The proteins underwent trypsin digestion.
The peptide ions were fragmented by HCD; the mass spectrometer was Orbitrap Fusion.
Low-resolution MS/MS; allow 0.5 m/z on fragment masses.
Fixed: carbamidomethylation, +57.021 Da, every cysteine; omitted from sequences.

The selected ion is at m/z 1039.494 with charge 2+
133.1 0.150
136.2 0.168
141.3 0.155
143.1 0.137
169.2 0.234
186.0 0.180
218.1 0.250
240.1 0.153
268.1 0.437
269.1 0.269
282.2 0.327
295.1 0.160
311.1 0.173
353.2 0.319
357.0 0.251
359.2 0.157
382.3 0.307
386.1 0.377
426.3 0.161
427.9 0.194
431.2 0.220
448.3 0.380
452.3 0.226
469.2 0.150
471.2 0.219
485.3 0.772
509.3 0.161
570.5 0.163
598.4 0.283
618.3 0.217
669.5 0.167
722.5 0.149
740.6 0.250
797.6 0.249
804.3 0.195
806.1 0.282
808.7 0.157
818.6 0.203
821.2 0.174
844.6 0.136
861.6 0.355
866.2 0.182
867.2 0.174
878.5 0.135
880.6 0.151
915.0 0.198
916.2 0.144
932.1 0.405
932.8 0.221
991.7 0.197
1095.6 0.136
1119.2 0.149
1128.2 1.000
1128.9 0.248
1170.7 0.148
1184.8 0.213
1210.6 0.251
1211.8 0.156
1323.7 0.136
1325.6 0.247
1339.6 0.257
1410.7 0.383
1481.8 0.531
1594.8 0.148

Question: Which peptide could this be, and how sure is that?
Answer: GCPAVIAAQDYAGADAVLCR, 99%

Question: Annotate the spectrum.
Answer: 136.2 Y immonium | 218.1 b2+ | 386.1 b4+ | 431.2 y3-NH3+ | 448.3 y3+ | 485.3 b5+ | 598.4 b6+ | 669.5 b7+ | 722.5 b8-H2O+ | 740.6 b8+ | 797.6 y15++ | 861.6 y8+ | 1095.6 y10+ | 1210.6 y11+ | 1211.8 y11+ iso1

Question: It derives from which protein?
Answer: tetrahydrofolate synthase (BK022_18030, A0A1S1P3F1), residues 192 to 211; the same sequence is also encoded elsewhere (other genes: 1).